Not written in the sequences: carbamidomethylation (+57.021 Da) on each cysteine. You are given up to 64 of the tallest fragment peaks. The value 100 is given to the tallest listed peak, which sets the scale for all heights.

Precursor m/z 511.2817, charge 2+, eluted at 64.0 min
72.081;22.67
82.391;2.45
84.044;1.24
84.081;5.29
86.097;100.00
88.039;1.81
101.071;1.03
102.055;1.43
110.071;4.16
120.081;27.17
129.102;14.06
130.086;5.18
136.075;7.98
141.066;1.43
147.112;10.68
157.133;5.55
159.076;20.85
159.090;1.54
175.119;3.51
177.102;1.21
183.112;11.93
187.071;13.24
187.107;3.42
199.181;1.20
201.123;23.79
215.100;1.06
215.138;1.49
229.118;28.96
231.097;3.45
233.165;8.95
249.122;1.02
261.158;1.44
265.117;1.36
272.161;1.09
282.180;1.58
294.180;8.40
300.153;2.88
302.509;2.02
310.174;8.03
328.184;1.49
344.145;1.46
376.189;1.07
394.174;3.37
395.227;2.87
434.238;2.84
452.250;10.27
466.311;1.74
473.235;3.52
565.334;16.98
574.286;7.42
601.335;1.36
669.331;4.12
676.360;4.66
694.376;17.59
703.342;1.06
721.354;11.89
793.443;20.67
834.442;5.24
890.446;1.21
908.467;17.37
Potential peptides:
* LDVELGTFK (firm, 99%)
Mods: none; Formula: C47H76N10O15; Monoisotopic mass: 1020.5492 Da; Intensity explained: 77%; Cleavages seen: 8 of 8; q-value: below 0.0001; Protein match: Apolipophorins (100120378, A0A7M7G5E8); Taxon: Nasonia vitripennis
Fragment matches:
y1 147.112
y2 294.180
y3 395.227
y4 452.250
y5 565.334
y6 694.376
y7 793.443
y8 908.467
b2 229.118
b3 328.184
y1-H2O 129.102
y1-NH3 130.086
y4-H2O 434.238
y6-H2O 676.360
b3-H2O 310.174
a2 201.123
GT-H2O internal 141.066
GT internal 159.076
DV-CO internal 187.107
DV internal 215.100
TF internal 249.122
LGT internal 272.161
ELG internal 300.153
DVE internal 344.145
Imm-V 72.081
Imm-E-H2O 84.044
Imm-K-NH3 84.081
Imm-L/I 86.097
Imm-D 88.039
Imm-E 102.055
Imm-F 120.081

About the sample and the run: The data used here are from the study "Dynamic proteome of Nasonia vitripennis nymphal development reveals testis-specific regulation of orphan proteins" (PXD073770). The sample was taken from Nasonia vitripennis. The enzyme used for digestion was trypsin. Instrument | Q Exactive HF.